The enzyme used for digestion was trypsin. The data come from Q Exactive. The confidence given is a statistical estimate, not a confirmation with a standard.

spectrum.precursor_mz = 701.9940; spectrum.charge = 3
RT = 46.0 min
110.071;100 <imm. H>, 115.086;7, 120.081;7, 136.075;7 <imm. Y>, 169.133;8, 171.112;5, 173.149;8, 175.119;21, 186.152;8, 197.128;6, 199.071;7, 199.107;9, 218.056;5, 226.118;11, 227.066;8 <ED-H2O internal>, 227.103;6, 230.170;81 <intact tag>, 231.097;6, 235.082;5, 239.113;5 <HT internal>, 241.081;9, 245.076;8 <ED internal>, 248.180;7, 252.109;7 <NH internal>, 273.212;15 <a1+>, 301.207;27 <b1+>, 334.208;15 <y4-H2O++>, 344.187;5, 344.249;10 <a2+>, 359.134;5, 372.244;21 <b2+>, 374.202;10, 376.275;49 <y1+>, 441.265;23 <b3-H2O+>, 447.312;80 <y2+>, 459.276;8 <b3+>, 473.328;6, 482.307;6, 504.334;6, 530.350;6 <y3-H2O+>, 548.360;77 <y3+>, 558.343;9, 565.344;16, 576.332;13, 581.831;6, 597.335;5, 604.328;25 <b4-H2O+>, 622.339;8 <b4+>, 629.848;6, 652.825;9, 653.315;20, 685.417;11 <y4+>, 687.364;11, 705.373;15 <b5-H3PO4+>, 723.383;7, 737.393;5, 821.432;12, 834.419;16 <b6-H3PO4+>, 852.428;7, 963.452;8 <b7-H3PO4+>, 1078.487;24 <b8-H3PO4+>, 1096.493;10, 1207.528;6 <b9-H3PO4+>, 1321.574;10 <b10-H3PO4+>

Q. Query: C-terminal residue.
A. K (lysine).

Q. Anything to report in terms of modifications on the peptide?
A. Yes; a TMT 6/10/11-plex tag on the N-terminus, phosphorylation on T5 and a TMT 6/10/11-plex tag on K14.

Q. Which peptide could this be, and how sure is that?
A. {"(tmt)-AASYT(ph)EEDENHTAK(tmt)": "95%"}